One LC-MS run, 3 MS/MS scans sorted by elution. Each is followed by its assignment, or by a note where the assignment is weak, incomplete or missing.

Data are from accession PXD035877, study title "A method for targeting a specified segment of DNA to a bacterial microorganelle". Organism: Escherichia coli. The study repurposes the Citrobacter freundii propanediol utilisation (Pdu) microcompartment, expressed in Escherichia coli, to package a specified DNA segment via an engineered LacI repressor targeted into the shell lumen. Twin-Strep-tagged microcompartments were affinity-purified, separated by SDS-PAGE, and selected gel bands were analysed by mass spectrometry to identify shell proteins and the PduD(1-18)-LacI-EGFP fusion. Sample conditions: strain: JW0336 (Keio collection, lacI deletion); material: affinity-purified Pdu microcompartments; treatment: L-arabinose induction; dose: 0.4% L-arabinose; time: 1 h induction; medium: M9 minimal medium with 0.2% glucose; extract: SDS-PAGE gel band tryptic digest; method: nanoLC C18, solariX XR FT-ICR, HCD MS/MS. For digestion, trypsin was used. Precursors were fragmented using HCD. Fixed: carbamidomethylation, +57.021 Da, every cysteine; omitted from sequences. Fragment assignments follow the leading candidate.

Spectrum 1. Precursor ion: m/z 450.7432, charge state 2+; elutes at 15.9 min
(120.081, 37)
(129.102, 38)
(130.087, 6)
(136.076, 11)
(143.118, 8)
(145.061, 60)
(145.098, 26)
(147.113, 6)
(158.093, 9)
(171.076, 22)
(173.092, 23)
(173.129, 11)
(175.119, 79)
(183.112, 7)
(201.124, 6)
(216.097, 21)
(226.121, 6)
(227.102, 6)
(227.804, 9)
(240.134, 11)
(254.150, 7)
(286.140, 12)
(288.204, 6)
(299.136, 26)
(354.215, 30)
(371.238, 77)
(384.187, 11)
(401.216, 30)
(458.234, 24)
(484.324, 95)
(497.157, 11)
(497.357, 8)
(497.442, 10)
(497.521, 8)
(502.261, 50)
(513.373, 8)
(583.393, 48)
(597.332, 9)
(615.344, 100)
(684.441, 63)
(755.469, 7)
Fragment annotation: 175.12 (y1 +R) | 401.22 (y3 +PE) | 502.26 (y4 +T) | 615.34 (y5 +I) | 286.14 (b3 +DGI) | 597.33 (b6 +ITP) | 158.09 (y1-NH3) | 384.19 (y3-NH3) | 145.06 (a2)
Potential peptides:
- DGIITPER	85%

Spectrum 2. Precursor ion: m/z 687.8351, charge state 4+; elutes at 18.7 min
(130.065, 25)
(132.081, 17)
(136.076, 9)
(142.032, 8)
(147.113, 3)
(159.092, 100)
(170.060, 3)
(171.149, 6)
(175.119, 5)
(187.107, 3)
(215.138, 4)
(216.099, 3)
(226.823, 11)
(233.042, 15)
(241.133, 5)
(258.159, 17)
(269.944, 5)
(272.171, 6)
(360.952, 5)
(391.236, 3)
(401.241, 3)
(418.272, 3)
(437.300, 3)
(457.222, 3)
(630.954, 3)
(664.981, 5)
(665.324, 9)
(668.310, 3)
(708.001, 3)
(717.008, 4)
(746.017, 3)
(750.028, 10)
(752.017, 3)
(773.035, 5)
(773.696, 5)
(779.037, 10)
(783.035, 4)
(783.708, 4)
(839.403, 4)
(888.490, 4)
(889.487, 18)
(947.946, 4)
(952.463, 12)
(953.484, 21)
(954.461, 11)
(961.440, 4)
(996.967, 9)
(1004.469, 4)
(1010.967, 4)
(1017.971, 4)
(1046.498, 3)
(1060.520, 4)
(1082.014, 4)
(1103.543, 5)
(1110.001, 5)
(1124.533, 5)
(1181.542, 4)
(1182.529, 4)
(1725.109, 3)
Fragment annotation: no ion series assigned
Potential peptides: no peptide assigned

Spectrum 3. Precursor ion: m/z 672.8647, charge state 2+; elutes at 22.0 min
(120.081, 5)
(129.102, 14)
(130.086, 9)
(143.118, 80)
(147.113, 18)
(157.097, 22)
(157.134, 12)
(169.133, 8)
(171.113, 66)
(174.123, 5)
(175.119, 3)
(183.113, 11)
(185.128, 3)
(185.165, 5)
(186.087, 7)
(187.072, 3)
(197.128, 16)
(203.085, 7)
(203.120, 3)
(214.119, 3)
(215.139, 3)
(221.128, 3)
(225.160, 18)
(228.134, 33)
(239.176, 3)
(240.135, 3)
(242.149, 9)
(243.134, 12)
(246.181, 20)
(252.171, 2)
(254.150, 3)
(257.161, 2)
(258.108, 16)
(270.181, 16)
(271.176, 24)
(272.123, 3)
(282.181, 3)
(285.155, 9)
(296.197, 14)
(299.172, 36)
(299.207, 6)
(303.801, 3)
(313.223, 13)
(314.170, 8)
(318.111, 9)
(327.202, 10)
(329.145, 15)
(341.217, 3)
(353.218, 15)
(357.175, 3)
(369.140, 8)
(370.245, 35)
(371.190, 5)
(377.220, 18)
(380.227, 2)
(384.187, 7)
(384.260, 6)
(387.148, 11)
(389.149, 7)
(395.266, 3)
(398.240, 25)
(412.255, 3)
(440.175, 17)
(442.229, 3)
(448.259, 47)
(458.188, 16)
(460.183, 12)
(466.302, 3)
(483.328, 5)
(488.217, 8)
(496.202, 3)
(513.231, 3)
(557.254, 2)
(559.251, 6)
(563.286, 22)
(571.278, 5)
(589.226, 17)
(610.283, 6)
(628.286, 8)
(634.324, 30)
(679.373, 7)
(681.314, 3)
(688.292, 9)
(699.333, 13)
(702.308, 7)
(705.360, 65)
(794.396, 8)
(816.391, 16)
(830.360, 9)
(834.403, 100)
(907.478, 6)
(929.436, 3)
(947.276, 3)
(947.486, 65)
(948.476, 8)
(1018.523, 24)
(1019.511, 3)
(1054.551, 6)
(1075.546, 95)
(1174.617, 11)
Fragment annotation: no ion series assigned
Potential peptides: unknown